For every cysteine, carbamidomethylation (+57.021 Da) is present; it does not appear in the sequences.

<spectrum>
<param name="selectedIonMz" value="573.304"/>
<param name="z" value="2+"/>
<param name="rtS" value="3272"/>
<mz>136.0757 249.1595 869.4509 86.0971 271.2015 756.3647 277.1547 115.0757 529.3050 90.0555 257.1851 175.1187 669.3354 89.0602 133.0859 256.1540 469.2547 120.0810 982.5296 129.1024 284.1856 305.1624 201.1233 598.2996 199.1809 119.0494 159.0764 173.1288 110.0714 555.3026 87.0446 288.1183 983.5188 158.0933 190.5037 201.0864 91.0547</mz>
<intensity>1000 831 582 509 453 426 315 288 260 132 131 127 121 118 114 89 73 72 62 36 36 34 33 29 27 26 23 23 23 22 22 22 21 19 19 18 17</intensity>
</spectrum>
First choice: YLLSAEFFR [99%]
Modifications: none
Share of listed intensity explained: 70%
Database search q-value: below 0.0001
Interpreted peaks: [(86.0971, "Imm-L/I"), (120.0810, "Imm-F"), (136.0757, "Imm-Y"), (158.0933, "y1-NH3"), (159.0764, "internal SA"), (173.1288, "internal LS-CO"), (175.1187, "y1"), (201.0864, "internal AE"), (201.1233, "internal LS"), (249.1595, "a2"), (277.1547, "b2"), (288.1183, "internal SAE"), (305.1624, "y2-NH3"), (469.2547, "y3"), (598.2996, "y4"), (669.3354, "y5"), (756.3647, "y6"), (869.4509, "y7"), (982.5296, "y8")]

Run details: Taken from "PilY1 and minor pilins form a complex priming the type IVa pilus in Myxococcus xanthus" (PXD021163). Sample organism: Myxococcus xanthus DK 1622. Digestion enzyme: trypsin. Note that the instrument was Q Exactive.